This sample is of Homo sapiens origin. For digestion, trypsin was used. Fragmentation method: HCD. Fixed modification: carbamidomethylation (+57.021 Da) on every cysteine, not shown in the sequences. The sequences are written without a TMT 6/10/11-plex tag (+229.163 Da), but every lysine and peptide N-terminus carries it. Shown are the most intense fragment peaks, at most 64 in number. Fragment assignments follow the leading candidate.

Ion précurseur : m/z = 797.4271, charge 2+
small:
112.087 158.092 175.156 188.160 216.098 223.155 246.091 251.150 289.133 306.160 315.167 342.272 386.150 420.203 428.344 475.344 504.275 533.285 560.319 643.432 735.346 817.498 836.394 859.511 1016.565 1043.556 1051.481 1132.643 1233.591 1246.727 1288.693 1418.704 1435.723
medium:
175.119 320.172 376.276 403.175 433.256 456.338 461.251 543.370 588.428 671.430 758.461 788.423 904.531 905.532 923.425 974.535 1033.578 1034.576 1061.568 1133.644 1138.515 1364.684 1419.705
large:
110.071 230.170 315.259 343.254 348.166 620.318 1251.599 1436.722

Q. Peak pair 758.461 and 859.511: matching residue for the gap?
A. Taking the difference yields 101.050, in agreement with threonine (T), residue mass 101.048.

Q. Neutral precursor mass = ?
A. A neutral mass of 1592.840 Da follows from (m/z − 1.00728) × 2.

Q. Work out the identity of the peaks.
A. 175.119 = y(1), 306.160 = y(2), 420.203 = y(3), 533.285 = y(4), 620.318 = y(5), 735.346 = y(6), 836.394 = y(7), 923.425 = y(8), 1051.481 = y(9), 1138.515 = y(10), 1251.599 = y(11), 343.254 = b(1), 456.338 = b(2), 543.370 = b(3), 671.430 = b(4), 758.461 = b(5), 859.511 = b(6), 974.535 = b(7), 1061.568 = b(8), 1288.693 = b(10), 158.092 = y(1)-NH3, 289.133 = y(2)-NH3, 403.175 = y(3)-NH3, 1233.591 = y(11)-H2O, 1043.556 = b(8)-H2O, 315.259 = a(1), 428.344 = a(2), 643.432 = a(4), 1033.578 = a(8), 788.423 = prec-H2O++, 216.098 = int SQ, 246.091 = int NM, 315.167 = int SLN, 112.087 = R-NH3 immonium, 230.170 = intact tag

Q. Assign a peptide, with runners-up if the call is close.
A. ILSQSTDSLNMR [99%]

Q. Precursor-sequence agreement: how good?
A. Expected m/z 797.4270; deviation +0.1 ppm.